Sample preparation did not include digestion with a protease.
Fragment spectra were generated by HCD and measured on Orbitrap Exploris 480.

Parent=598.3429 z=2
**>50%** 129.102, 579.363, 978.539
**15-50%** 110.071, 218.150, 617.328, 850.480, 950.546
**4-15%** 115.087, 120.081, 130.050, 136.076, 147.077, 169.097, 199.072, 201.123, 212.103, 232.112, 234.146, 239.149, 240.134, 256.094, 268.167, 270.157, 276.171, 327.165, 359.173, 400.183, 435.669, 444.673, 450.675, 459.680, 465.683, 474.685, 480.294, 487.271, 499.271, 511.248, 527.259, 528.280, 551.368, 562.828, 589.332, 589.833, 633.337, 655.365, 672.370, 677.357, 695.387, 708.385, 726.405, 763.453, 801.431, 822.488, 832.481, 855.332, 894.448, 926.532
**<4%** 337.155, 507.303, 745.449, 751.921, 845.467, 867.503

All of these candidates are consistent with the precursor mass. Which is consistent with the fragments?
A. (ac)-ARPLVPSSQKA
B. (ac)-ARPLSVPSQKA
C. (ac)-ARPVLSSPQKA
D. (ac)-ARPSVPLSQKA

(ac)-ARPLVPSSQKA (A).

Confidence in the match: 99%
Fragment annotation:
- 579.363: b5
- 978.539: b9
- 950.546: a9
- 218.150: y2
- 850.480: b8
- 617.328: y6
- 589.833: prec-NH3++
- 763.453: b7
- 551.368: a5
- 528.280: int PSSQK
- 822.488: a8
- 270.157: b2
- 201.123: y2-NH3
- 480.294: b4
- 400.183: int PSSQ
- 926.532: y9